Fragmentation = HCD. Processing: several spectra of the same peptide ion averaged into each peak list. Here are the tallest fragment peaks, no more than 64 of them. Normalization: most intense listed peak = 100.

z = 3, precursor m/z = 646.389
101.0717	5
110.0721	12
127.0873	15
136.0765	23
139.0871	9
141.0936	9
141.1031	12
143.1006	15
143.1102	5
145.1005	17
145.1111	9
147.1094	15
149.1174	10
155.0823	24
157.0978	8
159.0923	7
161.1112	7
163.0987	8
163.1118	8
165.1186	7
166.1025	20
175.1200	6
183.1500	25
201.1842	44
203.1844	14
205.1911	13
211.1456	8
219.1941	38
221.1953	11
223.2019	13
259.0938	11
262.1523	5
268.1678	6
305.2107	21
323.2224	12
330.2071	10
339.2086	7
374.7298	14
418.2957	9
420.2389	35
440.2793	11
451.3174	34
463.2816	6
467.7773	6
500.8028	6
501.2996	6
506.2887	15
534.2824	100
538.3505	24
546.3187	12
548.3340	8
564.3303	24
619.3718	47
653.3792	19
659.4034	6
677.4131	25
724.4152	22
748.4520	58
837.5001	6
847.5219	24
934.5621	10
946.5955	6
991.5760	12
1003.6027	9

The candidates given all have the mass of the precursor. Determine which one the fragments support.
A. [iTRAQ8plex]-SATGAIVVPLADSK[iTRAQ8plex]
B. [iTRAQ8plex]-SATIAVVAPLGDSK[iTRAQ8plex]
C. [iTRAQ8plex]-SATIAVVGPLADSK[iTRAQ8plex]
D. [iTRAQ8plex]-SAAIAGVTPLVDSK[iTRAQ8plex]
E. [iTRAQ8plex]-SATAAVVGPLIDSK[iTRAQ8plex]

Pick C, [iTRAQ8plex]-SATIAVVGPLADSK[iTRAQ8plex]. Number of matched b and y ions: 10 for A, 10 for B, 15 for C, 4 for D and 6 for E.

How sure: 0.99
Assigned peaks: 268.1678 [int GPL] | 305.2107 [intact tag] | 339.2086 [int GPLA] | 451.3174 [y1] | 463.2816 [b2] | 467.7773 [y6²⁺] | 538.3505 [y2] | 546.3187 [b3-H2O] | 564.3303 [b3] | 653.3792 [y3] | 659.4034 [b4-H2O] | 677.4131 [b4] | 724.4152 [y4] | 748.4520 [b5] | 837.5001 [y5] | 847.5219 [b6] | 934.5621 [y6] | 946.5955 [b7] | 991.5760 [y7] | 1003.6027 [b8]